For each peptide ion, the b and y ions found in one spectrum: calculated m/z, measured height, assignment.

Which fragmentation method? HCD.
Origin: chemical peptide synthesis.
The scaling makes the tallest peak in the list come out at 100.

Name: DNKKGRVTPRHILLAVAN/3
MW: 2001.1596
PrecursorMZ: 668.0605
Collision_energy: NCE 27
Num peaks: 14
133.06 56 y1
204.10 43 y2
303.17 5 y3
374.20 2 y4
600.37 46 y6
701.90 3 b12^2
758.45 9 b13^2
758.96 6 y14^2
814.99 17 b14^2
850.51 83 b15^2
850.51 83 y8
887.05 4 y16^2
900.04 100 b16^2
935.56 69 b17^2

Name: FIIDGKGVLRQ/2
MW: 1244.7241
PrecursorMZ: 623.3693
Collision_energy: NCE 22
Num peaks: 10
147.08 100 y1
261.16 46 b2
436.75 10 y8^2
489.27 20 b4
493.29 58 y9^2
572.35 36 y5
674.39 11 b6
757.47 35 y7
872.49 33 y8
985.58 35 y9

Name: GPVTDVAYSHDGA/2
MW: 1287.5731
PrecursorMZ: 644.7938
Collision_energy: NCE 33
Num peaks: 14
155.08 100 b2
254.15 28 b3
355.20 11 b4
399.16 42 y4
470.22 8 b5
486.19 33 y5
569.29 3 b6
616.28 4 y12^2
649.26 25 y6
720.29 36 y7
819.36 22 y8
934.39 24 y9
1035.44 56 y10
1134.51 10 y11

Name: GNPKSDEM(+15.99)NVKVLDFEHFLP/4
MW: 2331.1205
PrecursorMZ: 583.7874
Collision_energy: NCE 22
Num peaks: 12
116.07 42 y1
172.07 5 b2
229.15 1 y2
652.98 12 b17^3
658.32 2 b12^2
702.00 45 b18^3
721.03 22 y18^3
729.39 1 y12^2
739.69 100 b19^3
772.37 4 b14^2
904.42 1 y7
910.43 1 b16^2

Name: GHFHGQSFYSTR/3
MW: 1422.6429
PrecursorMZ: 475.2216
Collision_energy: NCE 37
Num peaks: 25
175.12 31 y1
195.09 52 b2
240.11 22 b4^2
263.63 2 y4^2
268.62 7 b5^2
276.17 12 y2
332.65 22 b6^2
337.17 1 y5^2
342.16 32 b3
363.20 75 y3
376.17 10 b7^2
449.70 1 b8^2
479.21 10 b4
526.26 100 y4
536.24 11 b5
541.75 5 y9^2
615.29 1 y10^2
664.30 5 b6
673.33 27 y5
751.33 5 b7
760.36 31 y6
888.42 3 y7
898.40 1 b8
945.44 12 y8
1082.50 1 y9

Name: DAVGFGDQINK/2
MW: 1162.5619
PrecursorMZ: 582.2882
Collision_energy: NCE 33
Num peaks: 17
147.11 15 y1
187.07 88 b2
261.16 28 y2
286.14 21 b3
343.16 15 b4
374.24 12 y3
411.21 9 y7^2
439.72 1 y8^2
489.26 6 y9^2
490.23 3 b5
502.30 11 y4
617.33 7 y5
674.35 48 y6
790.34 1 b8
821.42 22 y7
878.44 100 y8
977.51 10 y9

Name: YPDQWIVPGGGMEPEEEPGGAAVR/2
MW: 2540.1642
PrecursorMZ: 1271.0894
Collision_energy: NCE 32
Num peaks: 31
175.12 3 y1
261.12 2 b2
274.19 1 y2
345.22 1 y3
376.15 4 b3
416.26 1 y4
473.28 1 y5
504.21 9 b4
530.30 1 y6
627.36 22 y7
686.31 1 y13^2
690.29 15 b5
756.40 7 y8
803.37 21 b6
820.37 7 y17^2
869.91 1 y18^2
885.44 7 y9
902.44 18 b7
999.49 1 b8
1056.51 1 b9
1111.54 19 y11
1113.54 1 b10
1240.58 3 y12
1371.62 1 y13
1428.64 3 y14
1430.64 1 b13
1485.66 3 y15
1542.69 6 y16
1639.74 100 y17
1738.81 17 y18
1851.89 6 y19

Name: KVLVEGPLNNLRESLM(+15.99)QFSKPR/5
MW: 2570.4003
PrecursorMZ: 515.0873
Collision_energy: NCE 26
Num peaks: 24
175.12 7 y1
228.17 3 b2
272.17 5 y2
285.19 14 b5^2
313.70 7 b6^2
341.25 26 b3
362.22 4 b7^2
440.32 58 b4
455.23 6 y7^2
503.27 9 y12^3
541.29 17 y13^3
569.37 16 b5
579.30 100 y14^3
617.00 69 y15^3
619.81 3 y10^2
626.39 48 b6
634.37 8 y5
649.35 87 y16^3
668.35 74 y17^3
711.37 11 y18^3
762.43 7 y6
811.43 4 y13^2
868.45 11 y14^2
924.99 3 y15^2

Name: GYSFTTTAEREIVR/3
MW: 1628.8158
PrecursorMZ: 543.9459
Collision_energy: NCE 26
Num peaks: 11
175.12 1 y1
221.09 11 b2
308.12 5 b3
336.71 1 y5^2
387.27 1 y3
436.75 1 y7^2
487.27 3 y8^2
537.80 11 y9^2
588.32 32 y10^2
661.86 28 y11^2
705.37 100 y12^2

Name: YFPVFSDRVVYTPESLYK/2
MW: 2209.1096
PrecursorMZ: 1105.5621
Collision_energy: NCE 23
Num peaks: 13
147.11 7 y1
310.18 46 y2
510.29 40 y4
736.39 97 y6
837.44 31 y7
856.39 30 b7
950.50 100 y16^2
1000.50 14 y8
1032.51 26 b17^2
1210.63 30 b10
1354.74 34 y11
1373.69 38 b11
1474.74 52 b12